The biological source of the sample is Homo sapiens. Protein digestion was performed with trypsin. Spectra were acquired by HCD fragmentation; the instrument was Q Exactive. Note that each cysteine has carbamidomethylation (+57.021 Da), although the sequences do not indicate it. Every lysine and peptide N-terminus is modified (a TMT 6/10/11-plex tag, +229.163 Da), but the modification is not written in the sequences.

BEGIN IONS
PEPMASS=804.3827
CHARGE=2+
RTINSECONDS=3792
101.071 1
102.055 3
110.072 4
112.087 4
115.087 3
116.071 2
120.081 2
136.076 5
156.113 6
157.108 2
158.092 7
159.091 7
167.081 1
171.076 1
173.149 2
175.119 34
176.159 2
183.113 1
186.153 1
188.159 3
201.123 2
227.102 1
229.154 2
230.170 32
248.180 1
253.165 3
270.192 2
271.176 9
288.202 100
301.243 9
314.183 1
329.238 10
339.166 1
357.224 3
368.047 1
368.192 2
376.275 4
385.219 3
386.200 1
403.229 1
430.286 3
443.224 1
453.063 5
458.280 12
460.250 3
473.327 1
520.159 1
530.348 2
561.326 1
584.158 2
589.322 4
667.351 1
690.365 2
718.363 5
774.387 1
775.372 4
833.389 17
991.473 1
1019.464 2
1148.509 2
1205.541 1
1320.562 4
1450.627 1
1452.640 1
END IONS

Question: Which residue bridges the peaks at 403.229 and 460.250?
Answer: The peaks are 57.021 apart, matching glycine (G) with residue mass 57.021.

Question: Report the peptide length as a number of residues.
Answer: It contains 11 residues.

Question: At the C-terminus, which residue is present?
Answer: Arginine [R].

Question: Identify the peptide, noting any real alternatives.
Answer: VEMEDWEGN(+0.98)LR
Confidence: confident

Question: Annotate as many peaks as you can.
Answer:
- y_1 +R, 175.119
- y_2 +L, 288.202
- y_3 +N(+0.98), 403.229
- y_4 +G, 460.250
- y_6 +WE, 775.372
- b_1 +V, 329.238
- b_2 +E, 458.280
- b_3 +M, 589.322
- b_4 +E, 718.363
- b_5 +D, 833.389
- b_6 +W, 1019.464
- b_7 +E, 1148.509
- b_8 +G, 1205.541
- b_9 +N(+0.98), 1320.562
- y_1-H2O, 157.108
- y_1-NH3, 158.092
- y_2-H2O, 270.192
- y_2-NH3, 271.176
- y_3-H2O, 385.219
- y_3-NH3, 386.200
- y_4-NH3, 443.224
- a_1, 301.243
- a_2, 430.286
- a_3, 561.326
- a_4, 690.365
- a_6, 991.473
- immonium E, 102.055
- immonium R-NH3, 112.087
- immonium W, 159.091
- intact tag, 230.170

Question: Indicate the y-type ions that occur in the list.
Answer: y1, y2, y3, y4 and y6.

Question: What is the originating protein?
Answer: Angiopoietin-related protein 7 (ANGPTL7, O43827), residues 221 to 231.

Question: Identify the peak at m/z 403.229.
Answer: m/z 403.229 represents y_3, namely the last 3 residues (NLR), charge 1+.